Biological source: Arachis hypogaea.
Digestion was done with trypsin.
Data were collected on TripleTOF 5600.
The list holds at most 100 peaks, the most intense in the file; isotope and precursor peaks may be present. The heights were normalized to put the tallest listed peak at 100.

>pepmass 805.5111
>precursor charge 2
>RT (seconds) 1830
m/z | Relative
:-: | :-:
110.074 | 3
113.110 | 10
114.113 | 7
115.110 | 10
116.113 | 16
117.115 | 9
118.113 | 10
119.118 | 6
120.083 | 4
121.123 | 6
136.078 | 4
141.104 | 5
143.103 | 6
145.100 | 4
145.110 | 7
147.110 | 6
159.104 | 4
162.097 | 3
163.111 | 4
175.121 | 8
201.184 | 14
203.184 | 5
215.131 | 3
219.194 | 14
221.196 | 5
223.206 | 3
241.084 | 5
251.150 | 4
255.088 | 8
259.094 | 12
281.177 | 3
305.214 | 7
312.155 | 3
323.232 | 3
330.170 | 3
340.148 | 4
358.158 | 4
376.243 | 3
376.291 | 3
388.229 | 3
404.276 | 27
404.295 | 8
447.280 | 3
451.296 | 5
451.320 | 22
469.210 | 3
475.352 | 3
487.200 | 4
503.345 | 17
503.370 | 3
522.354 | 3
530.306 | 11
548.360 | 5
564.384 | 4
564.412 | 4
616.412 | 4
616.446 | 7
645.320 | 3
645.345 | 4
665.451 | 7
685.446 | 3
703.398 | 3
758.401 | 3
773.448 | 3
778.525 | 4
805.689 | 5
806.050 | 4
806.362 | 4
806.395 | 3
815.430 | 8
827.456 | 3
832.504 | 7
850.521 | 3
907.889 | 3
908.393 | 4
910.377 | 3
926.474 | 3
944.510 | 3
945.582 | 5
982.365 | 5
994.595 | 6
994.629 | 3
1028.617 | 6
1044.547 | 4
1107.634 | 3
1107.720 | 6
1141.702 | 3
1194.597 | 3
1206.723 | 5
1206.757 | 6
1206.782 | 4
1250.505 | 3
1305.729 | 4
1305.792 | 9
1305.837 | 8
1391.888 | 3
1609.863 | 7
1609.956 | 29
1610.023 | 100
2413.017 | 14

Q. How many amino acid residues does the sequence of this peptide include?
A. Residues: 9.

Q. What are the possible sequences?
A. [+304.2054]-VVLSEITIK[+304.2054] (almost certain, 99%)

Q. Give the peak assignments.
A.
113.110	reporter ion
114.113	reporter ion
115.110	reporter ion
116.113	reporter ion
117.115	reporter ion
118.113	reporter ion
119.118	reporter ion
376.291	a1
404.276	b1
451.320	y1
475.352	a2
503.345	b2
564.412	y2
616.446	b3
665.451	y3
685.446	b4-H2O
778.525	y4
832.504	b5
945.582	b6
994.595	y6
1028.617	b7-H2O
1141.702	b8-H2O
1206.757	y8
1610.023	p

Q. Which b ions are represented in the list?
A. b1, b2, b3, b5 and b6.